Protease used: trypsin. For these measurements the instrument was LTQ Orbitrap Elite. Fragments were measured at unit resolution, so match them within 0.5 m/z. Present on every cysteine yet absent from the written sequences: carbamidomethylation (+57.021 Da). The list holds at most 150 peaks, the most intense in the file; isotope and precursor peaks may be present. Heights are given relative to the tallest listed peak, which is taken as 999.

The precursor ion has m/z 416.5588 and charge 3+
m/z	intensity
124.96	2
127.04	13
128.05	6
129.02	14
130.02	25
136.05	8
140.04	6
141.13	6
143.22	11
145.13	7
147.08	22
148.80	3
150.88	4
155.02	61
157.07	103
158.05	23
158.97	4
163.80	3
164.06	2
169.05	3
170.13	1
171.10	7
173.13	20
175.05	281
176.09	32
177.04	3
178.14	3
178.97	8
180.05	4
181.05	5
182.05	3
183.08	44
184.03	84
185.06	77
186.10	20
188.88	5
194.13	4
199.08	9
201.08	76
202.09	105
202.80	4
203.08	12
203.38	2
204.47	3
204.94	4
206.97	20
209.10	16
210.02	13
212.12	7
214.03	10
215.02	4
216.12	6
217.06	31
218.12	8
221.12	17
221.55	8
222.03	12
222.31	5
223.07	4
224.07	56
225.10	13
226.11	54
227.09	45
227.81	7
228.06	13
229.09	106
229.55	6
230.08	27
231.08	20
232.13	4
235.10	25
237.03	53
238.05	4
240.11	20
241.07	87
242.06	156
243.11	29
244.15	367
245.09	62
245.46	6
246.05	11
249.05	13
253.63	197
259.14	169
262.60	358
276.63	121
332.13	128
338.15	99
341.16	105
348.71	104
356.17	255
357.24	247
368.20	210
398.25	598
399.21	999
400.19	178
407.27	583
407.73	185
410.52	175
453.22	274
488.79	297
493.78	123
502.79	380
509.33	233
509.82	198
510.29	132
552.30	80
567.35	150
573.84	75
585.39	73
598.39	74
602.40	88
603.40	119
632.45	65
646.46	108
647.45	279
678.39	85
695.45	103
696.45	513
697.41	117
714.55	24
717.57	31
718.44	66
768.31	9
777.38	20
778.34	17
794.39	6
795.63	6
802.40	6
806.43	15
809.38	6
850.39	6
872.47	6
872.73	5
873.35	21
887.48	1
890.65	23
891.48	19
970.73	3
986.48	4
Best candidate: VHSEVEN[Ammonia-loss]ILPK (confidence 75%)
Matched peaks:
147.08 → y1
244.15 → y2
357.24 → y3
567.35 → y5
696.45 → y6
348.71 → y6(2+)
398.25 → y7(2+)
237.03 → b2
453.22 → b4
552.30 → b5
276.63 → b5(2+)
341.16 → b6(2+)
502.79 → b9(2+)
226.11 → y2-H2O
678.39 → y6-H2O
332.13 → b6-H2O(2+)
493.78 → b9-H2O(2+)
410.52 → p-H2O(3+)
697.41 → y6 iso1